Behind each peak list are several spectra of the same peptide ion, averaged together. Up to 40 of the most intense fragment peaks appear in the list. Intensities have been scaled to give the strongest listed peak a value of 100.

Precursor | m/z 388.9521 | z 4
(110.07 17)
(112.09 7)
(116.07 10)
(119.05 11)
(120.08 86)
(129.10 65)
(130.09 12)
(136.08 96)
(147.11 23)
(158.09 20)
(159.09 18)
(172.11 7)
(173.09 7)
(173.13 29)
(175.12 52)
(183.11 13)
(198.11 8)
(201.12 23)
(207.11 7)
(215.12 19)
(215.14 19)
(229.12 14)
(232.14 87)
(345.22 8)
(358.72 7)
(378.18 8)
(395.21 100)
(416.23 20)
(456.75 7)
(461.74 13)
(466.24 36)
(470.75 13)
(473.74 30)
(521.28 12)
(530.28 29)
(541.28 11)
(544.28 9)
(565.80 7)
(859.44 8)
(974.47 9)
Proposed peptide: LDDKNRPTFAYGR
Match probability: 0.99
Elemental formula: C68H105N21O21 | Calculated mass: 1551.7794 Da | Intensity explained: 62% | Bond coverage: 7 of 12 | Protein: Hydrogenase-2 small chain (hybO, P69741) | Residues whose order the peaks leave open: L1-D2, D3-K4, N5-T8
Ions assigned:
Imm-R-NH3 112.09
Imm-F 120.08
Imm-Y 136.08
y(1)-NH3 158.09
y(1) 175.12
y(3)^2 198.11
a(2) 201.12
y(2)-NH3 215.12
b(2) 229.12
y(2) 232.14
y(3)-NH3 378.18
y(3) 395.21
b(8)-H2O^2 461.74
y(4) 466.24
b(8)^2 470.75
y(9)^2 541.28
b(9)^2 544.28

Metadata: The sample was sourced from Escherichia coli. These are HCD spectra.